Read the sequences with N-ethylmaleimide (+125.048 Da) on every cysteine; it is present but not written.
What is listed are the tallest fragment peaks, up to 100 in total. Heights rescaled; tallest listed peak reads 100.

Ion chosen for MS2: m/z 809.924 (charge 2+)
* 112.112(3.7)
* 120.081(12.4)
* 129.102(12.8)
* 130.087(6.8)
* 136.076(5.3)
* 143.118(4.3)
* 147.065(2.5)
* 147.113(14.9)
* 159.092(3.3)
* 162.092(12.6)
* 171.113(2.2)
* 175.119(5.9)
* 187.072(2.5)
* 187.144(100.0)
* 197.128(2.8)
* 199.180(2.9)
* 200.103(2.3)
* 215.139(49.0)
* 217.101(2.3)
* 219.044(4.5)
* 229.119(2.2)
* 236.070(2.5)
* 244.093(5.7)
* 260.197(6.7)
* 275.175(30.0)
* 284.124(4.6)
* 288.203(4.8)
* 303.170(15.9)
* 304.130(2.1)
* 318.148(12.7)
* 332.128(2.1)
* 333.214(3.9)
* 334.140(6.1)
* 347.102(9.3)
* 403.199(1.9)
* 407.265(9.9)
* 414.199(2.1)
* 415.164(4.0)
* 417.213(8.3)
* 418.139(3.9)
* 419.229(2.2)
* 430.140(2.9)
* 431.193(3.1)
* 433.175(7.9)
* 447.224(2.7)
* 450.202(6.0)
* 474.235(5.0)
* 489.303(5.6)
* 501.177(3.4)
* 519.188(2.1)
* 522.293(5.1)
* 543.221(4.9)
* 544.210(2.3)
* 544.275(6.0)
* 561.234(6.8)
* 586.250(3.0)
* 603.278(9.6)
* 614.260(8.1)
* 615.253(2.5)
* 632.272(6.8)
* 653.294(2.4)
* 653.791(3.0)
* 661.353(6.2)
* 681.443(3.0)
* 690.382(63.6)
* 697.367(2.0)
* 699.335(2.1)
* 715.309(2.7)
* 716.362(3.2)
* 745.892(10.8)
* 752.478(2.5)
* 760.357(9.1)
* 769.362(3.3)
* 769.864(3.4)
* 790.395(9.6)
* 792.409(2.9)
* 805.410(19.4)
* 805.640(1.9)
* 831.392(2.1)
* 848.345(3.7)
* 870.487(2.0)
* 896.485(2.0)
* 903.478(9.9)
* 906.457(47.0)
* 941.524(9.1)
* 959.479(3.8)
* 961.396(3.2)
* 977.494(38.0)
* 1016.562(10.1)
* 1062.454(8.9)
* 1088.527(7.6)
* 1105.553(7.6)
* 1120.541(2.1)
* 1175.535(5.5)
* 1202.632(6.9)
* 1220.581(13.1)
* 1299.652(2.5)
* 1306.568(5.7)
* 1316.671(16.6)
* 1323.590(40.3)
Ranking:
1. [+26.0157]-IYNGELIEGDGVSVK: fair, 80%
2. another sequence or form: speculative, 20%
Precursor neutral mass: 1617.833 Da
Fragment annotation:
  112.112 a_1
  129.102 y_1-H2O
  130.087 y_1-NH3
  136.076 imm(Y)
  147.113 y_1
  275.175 a_2
  303.170 b_2
  333.214 y_3
  414.199 int. NGEL
  417.213 b_3
  474.235 b_4
  489.303 y_5
  586.250 b_5-NH3
  603.278 b_5
  661.353 y_7
  699.335 b_6-NH3
  716.362 b_6
  790.395 y_8
  903.478 y_9
  1016.562 y_10
  1202.632 y_12
  1299.652 y_13-NH3
  1316.671 y_13

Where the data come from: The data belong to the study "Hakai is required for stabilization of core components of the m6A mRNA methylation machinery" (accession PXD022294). Organism of origin: Drosophila melanogaster. The sample: strain: S2R+; material: cells; genotype: control knockdown (lacZ dsRNA). Enzyme used for proteolysis: trypsin. Note that the data were acquired on Q Exactive Plus with HCD fragmentation.